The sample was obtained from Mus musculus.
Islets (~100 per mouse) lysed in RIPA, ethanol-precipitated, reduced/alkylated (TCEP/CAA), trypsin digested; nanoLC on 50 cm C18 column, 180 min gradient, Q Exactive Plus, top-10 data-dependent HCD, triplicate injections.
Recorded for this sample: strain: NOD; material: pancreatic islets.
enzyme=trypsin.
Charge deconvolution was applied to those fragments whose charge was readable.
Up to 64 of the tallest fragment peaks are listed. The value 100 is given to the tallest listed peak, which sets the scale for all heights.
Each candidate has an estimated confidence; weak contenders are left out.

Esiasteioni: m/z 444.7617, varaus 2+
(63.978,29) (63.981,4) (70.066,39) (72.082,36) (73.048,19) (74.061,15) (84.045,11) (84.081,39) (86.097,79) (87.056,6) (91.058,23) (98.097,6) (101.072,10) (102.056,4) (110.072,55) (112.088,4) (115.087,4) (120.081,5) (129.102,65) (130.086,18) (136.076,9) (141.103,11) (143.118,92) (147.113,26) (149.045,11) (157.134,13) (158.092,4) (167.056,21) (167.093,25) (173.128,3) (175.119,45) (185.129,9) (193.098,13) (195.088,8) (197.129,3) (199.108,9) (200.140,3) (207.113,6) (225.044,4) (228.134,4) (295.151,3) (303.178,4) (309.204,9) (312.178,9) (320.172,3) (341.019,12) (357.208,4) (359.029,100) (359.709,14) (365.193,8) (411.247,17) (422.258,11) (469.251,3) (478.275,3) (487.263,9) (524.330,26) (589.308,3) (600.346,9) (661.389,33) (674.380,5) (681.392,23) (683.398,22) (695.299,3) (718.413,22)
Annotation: y1 +R 175.12; y2 +H 312.18; y3 +V 411.25; y4 +L 524.33; y5 +H 661.39; y6 +G 718.41; y6^2+ 359.71; b2 +(+57.02)-LG 228.13; b3 +H 365.19; b4 +L 478.28; y1-NH3 158.09; y2-NH3 295.15; a1 143.12; a2 200.14; imm(V) 72.08; imm(L/I) 86.10; imm(H) 110.07; imm(R-NH3) 112.09
Best hit: (+57.02)-LGHLVHR
How sure: moderate